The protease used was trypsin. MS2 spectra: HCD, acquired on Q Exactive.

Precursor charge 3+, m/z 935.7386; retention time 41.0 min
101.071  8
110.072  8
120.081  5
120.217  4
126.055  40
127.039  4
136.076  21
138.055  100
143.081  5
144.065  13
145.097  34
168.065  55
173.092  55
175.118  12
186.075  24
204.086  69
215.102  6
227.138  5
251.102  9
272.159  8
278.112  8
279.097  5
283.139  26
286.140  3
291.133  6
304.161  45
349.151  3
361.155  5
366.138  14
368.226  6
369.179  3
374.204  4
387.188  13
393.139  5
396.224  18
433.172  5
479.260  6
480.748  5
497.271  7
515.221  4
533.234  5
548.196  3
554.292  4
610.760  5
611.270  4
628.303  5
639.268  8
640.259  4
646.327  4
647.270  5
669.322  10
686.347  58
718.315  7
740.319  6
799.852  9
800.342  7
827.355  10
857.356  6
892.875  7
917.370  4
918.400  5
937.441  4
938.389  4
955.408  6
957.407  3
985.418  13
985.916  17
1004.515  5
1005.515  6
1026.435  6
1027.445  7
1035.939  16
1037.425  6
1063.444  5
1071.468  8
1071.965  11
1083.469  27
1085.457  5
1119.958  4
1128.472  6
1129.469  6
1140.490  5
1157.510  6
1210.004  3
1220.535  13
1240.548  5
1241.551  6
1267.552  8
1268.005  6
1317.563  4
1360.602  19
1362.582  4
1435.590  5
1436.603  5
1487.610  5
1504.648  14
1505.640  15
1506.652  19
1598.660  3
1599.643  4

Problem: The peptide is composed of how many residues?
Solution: Peptide length = 26 residues.

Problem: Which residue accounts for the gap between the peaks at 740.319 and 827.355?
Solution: The distance between the peaks is 87.036, which fits the residue mass of serine (S), 87.032.

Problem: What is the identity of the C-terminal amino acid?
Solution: R (arginine).

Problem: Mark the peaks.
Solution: b2 at 173.092, y2 at 304.161, a2 at 145.097, y10 at 1083.469, immonium Y at 136.076, y18(2+) 13C at 985.916, y19(2+) at 1035.939, y11 at 1220.535, b4 at 387.188, y18(2+) at 985.418, y1 at 175.118, y20(2+) 13C at 1071.965, y7 at 827.355, y14(2+) at 799.852, immonium H at 110.072, immonium Q at 101.071, y5 at 639.268, y23(2+) at 1267.552, y20(2+) at 1071.468, b3 at 272.159, y16(2+) at 892.875, y13(2+) at 718.315, y19-NH3(2+) at 1027.445, y21(2+) at 1128.472, y8 at 955.408, y15(2+) at 857.356, y9 at 1026.435, y6 at 740.319, y10-H2O(2+) at 533.234, DYN internal at 393.139, b6-NH3 at 647.270, y11(2+) at 610.760, y21-NH3(2+) at 1119.958, b18-NH3(2+) at 917.370, y8-NH3 at 938.389, AVD internal at 286.140, YNA internal at 349.151, y22(2+) at 1210.004, y14 at 1598.660, b4-H2O at 369.179

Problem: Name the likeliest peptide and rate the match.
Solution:
1. TAVDYNATGQADYSQHGAQSTGYDER 99%

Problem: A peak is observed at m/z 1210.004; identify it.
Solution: The peak at m/z 1210.004 is assigned to y22(2+), which represents the last 22 residues (YNATGQADYSQHGAQSTGYDER), charge 2+.

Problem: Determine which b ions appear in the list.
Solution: b2, b3 and b4.

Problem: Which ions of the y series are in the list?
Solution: y1, y2, y5, y6, y7, y8, y9, y10, y11, y13, y14, y15, y16, y18, y19, y20, y21, y22 and y23.

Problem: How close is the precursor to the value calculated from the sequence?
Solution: Error in ppm: +1.1 (calculated m/z 935.7376).